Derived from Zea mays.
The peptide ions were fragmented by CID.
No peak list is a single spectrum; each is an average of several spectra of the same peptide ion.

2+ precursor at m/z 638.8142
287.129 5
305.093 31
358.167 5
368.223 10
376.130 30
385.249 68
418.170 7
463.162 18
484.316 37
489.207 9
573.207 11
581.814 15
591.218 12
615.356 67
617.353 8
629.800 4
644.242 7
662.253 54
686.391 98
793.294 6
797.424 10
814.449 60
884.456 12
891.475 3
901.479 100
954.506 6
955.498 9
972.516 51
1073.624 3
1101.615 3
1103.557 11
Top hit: (+42.01)-MMASQAMVPLR (high)
Chemical formula: C53H93N15O15S3
Calculated monoisotopic mass: 1275.6138 Da
Matched intensity: 93%
Bonds covered: 8 of 10
Source protein: Aminoaldehyde dehydrogenase 1b (AMADH1B, G5DDC2)
Position in protein: 1-11
Organism: Zea mays
Order taken from the database: P9-R11
Peaks accounted for:
  287.129 internal ASQ
  305.093 b2
  358.167 internal ASQA
  368.223 y3-17
  376.130 b3
  385.249 y3
  418.170 internal MASQ
  463.162 b4
  484.316 y4
  573.207 b5-18
  591.218 b5
  615.356 y5
  629.800 precursor-18^2
  644.242 b6-18
  662.253 b6
  686.391 y6
  793.294 b7
  797.424 y7-17
  814.449 y7
  884.456 y8-17
  901.479 y8
  954.506 y9-18
  972.516 y9
  1103.557 y10